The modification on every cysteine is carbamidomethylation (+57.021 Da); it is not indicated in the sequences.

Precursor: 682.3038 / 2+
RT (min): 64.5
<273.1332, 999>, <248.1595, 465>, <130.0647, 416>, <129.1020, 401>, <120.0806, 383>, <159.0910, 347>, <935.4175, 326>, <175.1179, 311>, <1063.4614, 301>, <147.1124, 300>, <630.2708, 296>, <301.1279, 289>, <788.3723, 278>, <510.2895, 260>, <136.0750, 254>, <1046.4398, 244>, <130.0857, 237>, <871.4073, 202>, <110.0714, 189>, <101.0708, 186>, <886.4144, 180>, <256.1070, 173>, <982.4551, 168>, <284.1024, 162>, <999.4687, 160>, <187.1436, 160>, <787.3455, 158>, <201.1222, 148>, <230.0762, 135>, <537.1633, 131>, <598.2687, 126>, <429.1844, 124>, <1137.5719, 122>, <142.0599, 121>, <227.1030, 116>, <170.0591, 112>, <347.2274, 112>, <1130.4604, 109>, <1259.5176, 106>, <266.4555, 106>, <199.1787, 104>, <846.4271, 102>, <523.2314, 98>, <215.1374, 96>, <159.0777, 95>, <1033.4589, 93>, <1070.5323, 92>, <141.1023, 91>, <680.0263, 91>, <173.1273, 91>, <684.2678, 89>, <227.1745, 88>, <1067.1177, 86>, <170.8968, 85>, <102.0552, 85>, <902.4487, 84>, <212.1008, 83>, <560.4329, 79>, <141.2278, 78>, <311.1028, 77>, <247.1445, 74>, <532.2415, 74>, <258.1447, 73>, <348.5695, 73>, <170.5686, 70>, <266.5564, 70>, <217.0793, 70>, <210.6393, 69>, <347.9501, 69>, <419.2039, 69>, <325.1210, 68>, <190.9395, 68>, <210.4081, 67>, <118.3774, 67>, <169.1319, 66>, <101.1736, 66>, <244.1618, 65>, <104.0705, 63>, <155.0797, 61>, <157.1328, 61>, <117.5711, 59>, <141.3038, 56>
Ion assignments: 147.1124 [y1+ +K] | 248.1595 [y2+ +T] | 347.2274 [y3+ +V] | 510.2895 [y4+ +Y] | 788.3723 [y6+ +YD] | 935.4175 [y7+ +M(+15.99)] | 1063.4614 [y8+ +Q] | 532.2415 [y8++] | 301.1279 [b2+ +NW] | 429.1844 [b3+ +Q] | 129.1020 [y1-H2O+] | 130.0857 [y1-NH3+] | 999.4687 [y8-CH4SO+] | 1046.4398 [y8-NH3+] | 523.2314 [y8-H2O++] | 284.1024 [b2-NH3+] | 273.1332 [a2+] | 101.0708 [Q immonium] | 136.0750 [Y immonium] | 159.0910 [W immonium]
Peptide: NWQM(+15.99)YDYVTK
Confidence in the match: very high
Formula: C62H86N14O19S; Calculated monoisotopic mass: 1362.5914 Da; Precursor error: +1.2 ppm; Matched intensity: 44%; Bond coverage: 7 of 9; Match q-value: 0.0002; Residues whose order the peaks leave open: N1-W2, Y5-D6

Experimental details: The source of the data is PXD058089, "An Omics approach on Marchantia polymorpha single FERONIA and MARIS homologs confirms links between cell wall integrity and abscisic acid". Sample from Marchantia polymorpha. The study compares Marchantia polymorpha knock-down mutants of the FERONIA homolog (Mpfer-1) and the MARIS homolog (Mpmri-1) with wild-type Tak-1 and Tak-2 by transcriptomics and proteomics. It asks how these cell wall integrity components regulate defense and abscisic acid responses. Sample conditions: run type: fraction series; material: thallus with rhizoids; pooled conditions: Tak-1, Tak-2, Mpfer-1, Mpmri-1; extract: strong cation exchange fractionation; fraction: SCX fraction 8. Peptides were generated by digestion with trypsin. Fragmentation by HCD; spectra measured on Q Exactive Plus.